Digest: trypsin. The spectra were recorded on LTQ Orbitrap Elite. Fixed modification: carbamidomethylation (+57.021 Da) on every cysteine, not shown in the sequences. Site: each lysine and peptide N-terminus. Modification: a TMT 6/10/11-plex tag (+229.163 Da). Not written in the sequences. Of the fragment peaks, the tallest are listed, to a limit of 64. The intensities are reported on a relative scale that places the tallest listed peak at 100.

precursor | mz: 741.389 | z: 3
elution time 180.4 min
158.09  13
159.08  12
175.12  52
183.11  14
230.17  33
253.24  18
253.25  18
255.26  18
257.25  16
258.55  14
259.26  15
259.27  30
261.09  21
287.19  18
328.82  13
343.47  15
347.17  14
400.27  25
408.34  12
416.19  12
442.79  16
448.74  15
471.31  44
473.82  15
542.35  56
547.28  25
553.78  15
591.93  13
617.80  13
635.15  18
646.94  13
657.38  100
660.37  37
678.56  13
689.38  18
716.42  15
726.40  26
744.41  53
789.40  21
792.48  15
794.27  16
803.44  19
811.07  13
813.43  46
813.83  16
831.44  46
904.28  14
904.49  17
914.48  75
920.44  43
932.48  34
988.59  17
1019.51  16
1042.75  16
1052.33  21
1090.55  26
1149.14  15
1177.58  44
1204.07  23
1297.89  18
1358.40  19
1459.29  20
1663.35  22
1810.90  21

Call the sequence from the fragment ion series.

Precursor m/z = 741.389, charge = 3+, neutral mass = 2221.145 Da.

y-ion series, C-terminus onward, starting at 19.018 (water plus a proton):
y1 175.12: +156.10 = R
y3 347.17: +172.05 = a gap consistent with D + G
y5 547.28: +200.11 = a gap consistent with L/I + S, or T + V
y6 660.37: +113.09 = L/I
y7 789.40: +129.03 = E
y8 920.44: +131.04 = M
y9 1019.51: +99.07 = V
y10 1090.55: +71.04 = A
y11 1177.58: +87.03 = S
Last y ion to MH+: 1044.57 = residues not identified by this step

Here is the b series, read from the N-terminus and starting from a proton (1.007):
b1 287.19: +286.18 = G with the terminal +229.16
b2 400.27: +113.08 = L/I
b3 471.31: +71.04 = A
b4 542.35: +71.04 = A
b5 657.38: +115.03 = D
b6 744.41: +87.03 = S
b7 831.44: +87.03 = S
b8 932.48: +101.04 = T

From b 932.48, y 1177.58 and the neutral mass: 113.10 = L/I

So far the sequence reads GLAADSSTLSAVMEL{200.11}{172.05}R, with masses in place of the unread parts. Any L could be I.

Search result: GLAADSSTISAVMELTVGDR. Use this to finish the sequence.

TV weighs 200.116, for the gap of 200.11.
GD weighs 172.048, for the gap of 172.05.
Peptide mass: 2221.146 Da (calculated).

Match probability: 0.99
Ions assigned: 175.12 is y(1), 347.17 is y(3), 547.28 is y(5), 660.37 is y(6), 789.40 is y(7), 920.44 is y(8), 1019.51 is y(9), 1090.55 is y(10), 1177.58 is y(11), 287.19 is b(1), 400.27 is b(2), 471.31 is b(3), 542.35 is b(4), 657.38 is b(5), 744.41 is b(6), 831.44 is b(7), 932.48 is b(8), 158.09 is y(1)-NH3, 726.40 is b(6)-H2O, 813.43 is b(7)-H2O, 914.48 is b(8)-H2O, 803.44 is a(7), 904.49 is a(8), 159.08 is int SA, 261.09 is int ME, 230.17 is tag ion